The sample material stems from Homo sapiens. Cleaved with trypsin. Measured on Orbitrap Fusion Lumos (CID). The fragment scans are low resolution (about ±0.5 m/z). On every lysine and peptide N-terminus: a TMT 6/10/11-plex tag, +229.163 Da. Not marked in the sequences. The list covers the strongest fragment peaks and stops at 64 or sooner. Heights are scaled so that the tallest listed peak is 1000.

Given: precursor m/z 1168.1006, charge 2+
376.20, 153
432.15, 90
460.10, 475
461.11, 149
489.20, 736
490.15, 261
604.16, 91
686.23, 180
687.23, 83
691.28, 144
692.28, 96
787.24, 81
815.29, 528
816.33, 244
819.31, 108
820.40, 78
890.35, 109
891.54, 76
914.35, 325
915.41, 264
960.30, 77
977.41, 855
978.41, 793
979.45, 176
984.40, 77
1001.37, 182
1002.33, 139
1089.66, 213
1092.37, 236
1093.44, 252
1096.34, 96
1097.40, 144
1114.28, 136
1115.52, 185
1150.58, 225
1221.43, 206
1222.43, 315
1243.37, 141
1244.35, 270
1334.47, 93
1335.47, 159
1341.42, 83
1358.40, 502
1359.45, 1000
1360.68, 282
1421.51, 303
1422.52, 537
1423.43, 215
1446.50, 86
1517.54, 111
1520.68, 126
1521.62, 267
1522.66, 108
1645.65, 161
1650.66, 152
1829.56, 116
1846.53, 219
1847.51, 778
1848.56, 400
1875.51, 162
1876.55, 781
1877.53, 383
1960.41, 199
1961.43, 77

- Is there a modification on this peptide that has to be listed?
  Modifications to report: none.

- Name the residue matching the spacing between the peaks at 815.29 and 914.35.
  With a residue mass of 99.07, valine (V) matches the gap of 99.06.

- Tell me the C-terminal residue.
  Lysine, written K.

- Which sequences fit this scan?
  TEPEEVSIEDSAQSDLK (secure, 99%)

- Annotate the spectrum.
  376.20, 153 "y1"
432.15, 90 "a2"
460.10, 475 "b2"
461.11, 149 "b2 13C"
489.20, 736 "y2"
490.15, 261 "y2 13C"
604.16, 91 "y3"
686.23, 180 "b4"
687.23, 83 "b4 13C"
691.28, 144 "y4"
692.28, 96 "?"
787.24, 81 "a5"
815.29, 528 "b5"
816.33, 244 "b5 13C"
819.31, 108 "y5"
820.40, 78 "?"
890.35, 109 "y6"
891.54, 76 "y6 13C"
914.35, 325 "b6"
915.41, 264 "?"
960.30, 77 "y7-NH3"
977.41, 855 "y7"
978.41, 793 "?"
979.45, 176 "?"
984.40, 77 "b7-NH3"
1001.37, 182 "b7"
1002.33, 139 "b7 13C"
1089.66, 213 "?"
1092.37, 236 "y8"
1093.44, 252 "?"
1096.34, 96 "b8-H2O"
1097.40, 144 "?"
1114.28, 136 "?"
1115.52, 185 "?"
1150.58, 225 "?"
1221.43, 206 "y9"
1222.43, 315 "?"
1243.37, 141 "b9"
1244.35, 270 "?"
1334.47, 93 "y10"
1335.47, 159 "?"
1341.42, 83 "?"
1358.40, 502 "b10"
1359.45, 1000 "?"
1360.68, 282 "?"
1421.51, 303 "y11"
1422.52, 537 "?"
1423.43, 215 "?"
1446.50, 86 "?"
1517.54, 111 "?"
1520.68, 126 "y12"
1521.62, 267 "?"
1522.66, 108 "?"
1645.65, 161 "?"
1650.66, 152 "?"
1829.56, 116 "?"
1846.53, 219 "?"
1847.51, 778 "?"
1848.56, 400 "?"
1875.51, 162 "?"
1876.55, 781 "?"
1877.53, 383 "?"
1960.41, 199 "?"
1961.43, 77 "?"

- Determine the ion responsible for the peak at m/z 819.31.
  m/z 819.31 represents y5, namely the last 5 residues (QSDLK), charge 1+.